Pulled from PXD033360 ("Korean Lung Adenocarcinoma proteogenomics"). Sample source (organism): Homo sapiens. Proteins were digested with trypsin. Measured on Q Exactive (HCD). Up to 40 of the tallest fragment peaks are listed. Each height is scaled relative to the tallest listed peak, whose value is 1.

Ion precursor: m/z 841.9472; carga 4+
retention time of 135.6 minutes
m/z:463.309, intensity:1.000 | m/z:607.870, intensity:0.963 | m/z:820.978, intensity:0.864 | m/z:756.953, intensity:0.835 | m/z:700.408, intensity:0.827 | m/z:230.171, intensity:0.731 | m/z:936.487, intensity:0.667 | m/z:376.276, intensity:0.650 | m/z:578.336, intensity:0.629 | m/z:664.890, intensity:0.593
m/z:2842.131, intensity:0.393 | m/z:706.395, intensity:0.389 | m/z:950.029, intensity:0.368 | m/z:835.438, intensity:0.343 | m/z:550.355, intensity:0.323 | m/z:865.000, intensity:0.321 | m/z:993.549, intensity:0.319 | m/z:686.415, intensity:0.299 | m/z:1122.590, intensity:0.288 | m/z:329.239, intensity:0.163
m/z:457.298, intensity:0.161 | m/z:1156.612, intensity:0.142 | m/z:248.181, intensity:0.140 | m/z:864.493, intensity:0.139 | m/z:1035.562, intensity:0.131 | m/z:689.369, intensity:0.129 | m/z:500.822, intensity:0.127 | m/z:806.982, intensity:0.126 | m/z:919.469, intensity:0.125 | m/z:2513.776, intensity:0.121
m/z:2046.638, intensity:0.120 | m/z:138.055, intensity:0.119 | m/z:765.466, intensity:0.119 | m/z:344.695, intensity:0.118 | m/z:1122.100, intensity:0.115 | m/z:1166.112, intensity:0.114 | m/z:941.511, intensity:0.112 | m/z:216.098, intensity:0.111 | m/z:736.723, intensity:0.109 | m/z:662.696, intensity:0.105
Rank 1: (tmt)-VQWK(tmt)VDNALQSGNSQESVTEQDSK(tmt)
P(correct): 0.99
Bonds covered: 20 of 23 | Stretches of unproven order: W3-K4, G12-N13, Q15-E16
Identified fragments:
m/z:463.309, intensity:1.000, annotation:y2 | m/z:607.870, intensity:0.963, annotation:b6++ | m/z:820.978, intensity:0.864, annotation:b10++ | m/z:756.953, intensity:0.835, annotation:b9++ | m/z:700.408, intensity:0.827, annotation:b8++ | m/z:230.171, intensity:0.731, annotation:whole tag | m/z:936.487, intensity:0.667, annotation:y6 | m/z:376.276, intensity:0.650, annotation:y1 | m/z:578.336, intensity:0.629, annotation:y3 | m/z:664.890, intensity:0.593, annotation:b7++
m/z:2842.131, intensity:0.393, annotation:unassigned | m/z:706.395, intensity:0.389, annotation:y4 | m/z:950.029, intensity:0.368, annotation:b13++ | m/z:835.438, intensity:0.343, annotation:y5 | m/z:550.355, intensity:0.323, annotation:b5++ | m/z:865.000, intensity:0.321, annotation:unassigned | m/z:993.549, intensity:0.319, annotation:b14++ | m/z:686.415, intensity:0.299, annotation:unassigned | m/z:1122.590, intensity:0.288, annotation:y8 | m/z:329.239, intensity:0.163, annotation:b1
m/z:457.298, intensity:0.161, annotation:b2 | m/z:1156.612, intensity:0.142, annotation:b17-H2O++ | m/z:248.181, intensity:0.140, annotation:unassigned | m/z:864.493, intensity:0.139, annotation:b11++ | m/z:1035.562, intensity:0.131, annotation:y7 | m/z:689.369, intensity:0.129, annotation:y4-NH3 | m/z:500.822, intensity:0.127, annotation:b4++ | m/z:806.982, intensity:0.126, annotation:unassigned | m/z:919.469, intensity:0.125, annotation:unassigned | m/z:2513.776, intensity:0.121, annotation:unassigned
m/z:2046.638, intensity:0.120, annotation:unassigned | m/z:138.055, intensity:0.119, annotation:unassigned | m/z:765.466, intensity:0.119, annotation:unassigned | m/z:344.695, intensity:0.118, annotation:y4-H2O++ | m/z:1122.100, intensity:0.115, annotation:b16++ | m/z:1166.112, intensity:0.114, annotation:unassigned | m/z:941.511, intensity:0.112, annotation:b13-NH3++ | m/z:216.098, intensity:0.111, annotation:internal QS | m/z:736.723, intensity:0.109, annotation:unassigned | m/z:662.696, intensity:0.105, annotation:unassigned